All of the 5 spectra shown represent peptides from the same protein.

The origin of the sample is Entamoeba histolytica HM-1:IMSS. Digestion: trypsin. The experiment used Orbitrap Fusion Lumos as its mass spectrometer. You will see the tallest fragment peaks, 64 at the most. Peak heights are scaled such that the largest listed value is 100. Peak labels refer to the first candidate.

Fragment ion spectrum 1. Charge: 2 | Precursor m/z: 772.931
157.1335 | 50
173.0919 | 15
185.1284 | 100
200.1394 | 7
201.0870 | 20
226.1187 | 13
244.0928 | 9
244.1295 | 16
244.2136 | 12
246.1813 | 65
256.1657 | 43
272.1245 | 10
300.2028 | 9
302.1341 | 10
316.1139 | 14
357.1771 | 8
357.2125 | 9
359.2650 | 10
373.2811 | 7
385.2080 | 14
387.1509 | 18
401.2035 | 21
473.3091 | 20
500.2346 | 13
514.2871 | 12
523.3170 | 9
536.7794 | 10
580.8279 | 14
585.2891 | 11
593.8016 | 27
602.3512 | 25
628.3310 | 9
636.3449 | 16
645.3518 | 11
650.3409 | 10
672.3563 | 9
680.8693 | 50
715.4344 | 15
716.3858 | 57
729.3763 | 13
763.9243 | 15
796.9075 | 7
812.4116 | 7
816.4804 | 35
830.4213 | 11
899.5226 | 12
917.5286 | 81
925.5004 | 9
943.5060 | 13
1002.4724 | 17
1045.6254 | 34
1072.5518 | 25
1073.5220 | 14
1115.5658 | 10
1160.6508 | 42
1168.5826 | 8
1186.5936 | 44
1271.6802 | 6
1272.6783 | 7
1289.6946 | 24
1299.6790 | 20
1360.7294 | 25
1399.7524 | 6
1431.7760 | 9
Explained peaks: 157.1335 a2; 173.0919 int(AE-CO); 185.1284 b2; 201.0870 int(AE); 244.0928 int(EN); 244.1295 int(DK); 246.1813 y2; 256.1657 b3; 272.1245 int(AAE); 316.1139 int(AED); 357.1771 int(IEN); 357.2125 a4; 359.2650 y3; 385.2080 b4; 387.1509 int(AAED); 473.3091 y4; 500.2346 b5; 523.3170 y9++; 536.7794 b10++; 580.8279 y10++; 585.2891 b11-NH3++; 593.8016 b11++; 602.3512 y5; 628.3310 b6; 636.3449 y11-H2O++; 645.3518 y11++; 650.3409 b12++; 672.3563 y12-NH3++; 680.8693 y12++; 715.4344 y6; 716.3858 y13++; 729.3763 b7; 763.9243 prec-H2O++; 812.4116 b8-H2O; 816.4804 y7; 830.4213 b8; 899.5226 y8-H2O; 917.5286 y8; 925.5004 b9-H2O; 943.5060 b9; 1045.6254 y9; 1072.5518 b10; 1160.6508 y10; 1168.5826 b11-H2O; 1186.5936 b11; 1271.6802 y11-H2O; 1272.6783 y11-NH3; 1289.6946 y11; 1299.6790 b12; 1360.7294 y12; 1431.7760 y13
Sequence: IAAEDKTTIENIVK [very strong]

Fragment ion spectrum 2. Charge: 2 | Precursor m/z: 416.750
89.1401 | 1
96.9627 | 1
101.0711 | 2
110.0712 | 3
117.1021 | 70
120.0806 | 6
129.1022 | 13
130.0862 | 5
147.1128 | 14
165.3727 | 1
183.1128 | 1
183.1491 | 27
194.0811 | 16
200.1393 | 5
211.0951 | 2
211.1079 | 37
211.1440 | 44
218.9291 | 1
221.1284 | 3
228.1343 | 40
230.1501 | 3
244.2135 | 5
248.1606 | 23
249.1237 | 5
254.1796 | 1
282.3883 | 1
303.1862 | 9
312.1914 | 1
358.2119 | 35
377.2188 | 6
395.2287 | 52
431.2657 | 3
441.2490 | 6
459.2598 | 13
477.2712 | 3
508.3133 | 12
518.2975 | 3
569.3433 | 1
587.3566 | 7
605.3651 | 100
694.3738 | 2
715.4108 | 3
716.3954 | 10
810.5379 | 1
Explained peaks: 101.0711 imm Q; 120.0806 imm F; 129.1022 y1-H2O; 130.0862 y1-NH3; 147.1128 y1; 183.1491 int(PI-CO); 200.1393 a2; 211.1079 b2-NH3; 211.1440 int(PI); 221.1284 int(FT-CO); 228.1343 b2; 230.1501 y2-H2O; 248.1606 y2; 249.1237 int(FT); 303.1862 y5++; 358.2119 y6-H2O++; 377.2188 y3-H2O; 395.2287 y3; 459.2598 int(PIFT); 508.3133 y4; 587.3566 y5-H2O; 605.3651 y5; 715.4108 y6-H2O; 716.3954 y6-NH3
Sequence: VQPIFTK [very strong]

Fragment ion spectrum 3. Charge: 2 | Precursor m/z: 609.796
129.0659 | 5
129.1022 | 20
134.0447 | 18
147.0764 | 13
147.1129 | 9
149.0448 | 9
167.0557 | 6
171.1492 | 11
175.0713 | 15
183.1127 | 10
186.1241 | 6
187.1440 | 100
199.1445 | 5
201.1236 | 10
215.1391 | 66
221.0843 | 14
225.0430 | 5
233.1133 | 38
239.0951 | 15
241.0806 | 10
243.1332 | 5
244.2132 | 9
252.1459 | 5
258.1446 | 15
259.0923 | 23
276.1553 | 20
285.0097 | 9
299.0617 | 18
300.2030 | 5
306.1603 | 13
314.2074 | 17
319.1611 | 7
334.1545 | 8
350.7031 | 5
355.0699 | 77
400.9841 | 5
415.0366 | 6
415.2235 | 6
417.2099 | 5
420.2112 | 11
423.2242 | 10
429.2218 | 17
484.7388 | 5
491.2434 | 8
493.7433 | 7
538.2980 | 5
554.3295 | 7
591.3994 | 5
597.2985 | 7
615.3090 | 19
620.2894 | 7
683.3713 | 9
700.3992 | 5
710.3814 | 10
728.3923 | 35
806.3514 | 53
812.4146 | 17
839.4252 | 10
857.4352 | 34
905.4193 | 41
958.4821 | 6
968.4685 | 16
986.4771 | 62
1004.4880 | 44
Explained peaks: 134.0447 y1; 147.0764 a2; 175.0713 b2; 233.1133 y2; 417.2099 b5; 429.2218 b9++; 484.7388 b10-H2O++; 493.7433 b10++; 597.2985 b7-H2O; 615.3090 b7; 700.3992 a8; 710.3814 b8-H2O; 728.3923 b8; 839.4252 b9-H2O; 857.4352 b9; 958.4821 a10; 968.4685 b10-H2O; 986.4771 b10
Sequence: SSGKGPTIEEVD [very strong]

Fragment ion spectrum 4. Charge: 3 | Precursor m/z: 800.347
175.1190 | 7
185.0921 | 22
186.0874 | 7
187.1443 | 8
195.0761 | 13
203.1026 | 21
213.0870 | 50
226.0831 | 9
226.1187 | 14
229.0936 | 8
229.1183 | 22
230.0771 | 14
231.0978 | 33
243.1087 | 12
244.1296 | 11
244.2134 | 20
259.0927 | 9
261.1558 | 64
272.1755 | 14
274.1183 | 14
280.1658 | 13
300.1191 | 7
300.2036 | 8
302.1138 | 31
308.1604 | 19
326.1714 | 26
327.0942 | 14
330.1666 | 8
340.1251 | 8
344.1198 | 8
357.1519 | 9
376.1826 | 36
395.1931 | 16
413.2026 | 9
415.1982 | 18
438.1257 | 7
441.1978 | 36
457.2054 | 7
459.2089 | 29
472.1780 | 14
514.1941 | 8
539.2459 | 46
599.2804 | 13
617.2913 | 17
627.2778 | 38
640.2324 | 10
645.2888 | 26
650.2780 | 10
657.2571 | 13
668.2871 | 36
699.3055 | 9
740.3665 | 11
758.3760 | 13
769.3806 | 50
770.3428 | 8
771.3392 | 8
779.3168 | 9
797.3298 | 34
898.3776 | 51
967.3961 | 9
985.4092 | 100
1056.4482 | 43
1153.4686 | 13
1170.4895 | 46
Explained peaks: 186.0874 int(NA); 203.1026 a2; 213.0870 b2-H2O; 229.0936 int(NN); 229.1183 int(LD); 230.0771 int(DN); 231.0978 b2; 243.1087 int(NQ); 244.1296 y2-NH3; 259.0927 int(EE); 261.1558 y2; 274.1183 int(DW-CO); 302.1138 int(DW); 326.1714 b3-H2O; 330.1666 int(TLD); 344.1198 int(DNN); 357.1519 int(NNQ); 376.1826 y3; 415.1982 int(LDW); 441.1978 b4-H2O; 457.2054 int(IDNN); 459.2089 b4; 472.1780 int(DNNQ); 539.2459 y4; 617.2913 a5; 627.2778 b5-H2O; 645.2888 b5; 650.2780 y5-H2O; 668.2871 y5; 740.3665 b6-H2O; 758.3760 b6; 779.3168 y6-H2O; 797.3298 y6; 898.3776 y7; 967.3961 y8-H2O; 985.4092 y8; 1056.4482 y9; 1153.4686 y10-NH3; 1170.4895 y10
Sequence: ETLDWIDNNQNASTEEYDNK [very strong]

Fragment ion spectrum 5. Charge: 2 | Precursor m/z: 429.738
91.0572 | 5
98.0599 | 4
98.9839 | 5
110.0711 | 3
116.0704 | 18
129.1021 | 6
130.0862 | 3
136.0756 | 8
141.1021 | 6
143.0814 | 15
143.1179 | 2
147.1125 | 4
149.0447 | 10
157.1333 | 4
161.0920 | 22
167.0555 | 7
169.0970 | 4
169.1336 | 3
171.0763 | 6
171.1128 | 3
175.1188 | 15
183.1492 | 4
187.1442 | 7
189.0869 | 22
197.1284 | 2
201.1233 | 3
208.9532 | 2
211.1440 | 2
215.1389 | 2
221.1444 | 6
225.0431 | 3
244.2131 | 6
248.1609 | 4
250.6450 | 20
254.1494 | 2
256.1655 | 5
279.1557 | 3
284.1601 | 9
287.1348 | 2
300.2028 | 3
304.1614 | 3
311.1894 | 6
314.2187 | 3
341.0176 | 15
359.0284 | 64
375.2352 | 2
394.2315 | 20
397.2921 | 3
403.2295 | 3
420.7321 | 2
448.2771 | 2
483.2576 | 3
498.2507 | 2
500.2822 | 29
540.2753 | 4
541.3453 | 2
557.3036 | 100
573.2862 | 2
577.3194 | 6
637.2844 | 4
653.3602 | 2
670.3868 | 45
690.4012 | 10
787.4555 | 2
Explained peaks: 143.1179 int(IG-CO); 161.0920 a2; 169.1336 int(PV-CO); 171.0763 b2-H2O; 171.1128 int(IG); 175.1188 y1; 187.1442 int(TI-CO); 189.0869 b2; 197.1284 int(PV); 215.1389 int(TI); 250.6450 y4++; 254.1494 int(GPV); 279.1557 y5++; 284.1601 b3-H2O; 287.1348 y2-NH3; 304.1614 y2; 403.2295 y3; 420.7321 prec-H2O++; 483.2576 y4-NH3; 500.2822 y4; 540.2753 y5-NH3; 557.3036 y5; 653.3602 y6-NH3; 670.3868 y6
Sequence: STIGPVER [very strong]

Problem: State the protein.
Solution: Heat shock protein 70, putative (EHI_052860, C4M3S5).

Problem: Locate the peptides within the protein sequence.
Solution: STIGPVER (315-322), IAAEDKTTIENIVK (564-577), ETLDWIDNNQNASTEEYDNK (578-597), VQPIFTK (605-611), SSGKGPTIEEVD (645-656).

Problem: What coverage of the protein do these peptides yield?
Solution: A total of 61 of 656 residues (9%).